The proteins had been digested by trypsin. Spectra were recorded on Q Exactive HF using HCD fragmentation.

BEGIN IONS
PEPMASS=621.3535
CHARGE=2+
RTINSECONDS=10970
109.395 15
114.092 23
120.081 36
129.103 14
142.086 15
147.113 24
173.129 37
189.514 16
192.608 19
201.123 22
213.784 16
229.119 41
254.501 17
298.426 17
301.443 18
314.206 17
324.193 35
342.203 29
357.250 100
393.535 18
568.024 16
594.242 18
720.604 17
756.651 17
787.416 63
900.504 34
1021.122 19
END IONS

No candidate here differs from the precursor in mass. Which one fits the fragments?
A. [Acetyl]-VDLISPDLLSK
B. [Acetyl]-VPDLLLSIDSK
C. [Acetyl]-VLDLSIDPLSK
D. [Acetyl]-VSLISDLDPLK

D
How many b and y ions match? 2 for A, 2 for B, 2 for C and 7 for D.

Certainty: high
Ion assignments: [(147.113, "y1"), (357.250, "y3"), (787.416, "y7"), (900.504, "y8"), (142.086, "b1"), (229.119, "b2"), (342.203, "b3"), (129.103, "y1-H2O"), (324.193, "b3-H2O"), (114.092, "a1"), (201.123, "a2"), (314.206, "a3")]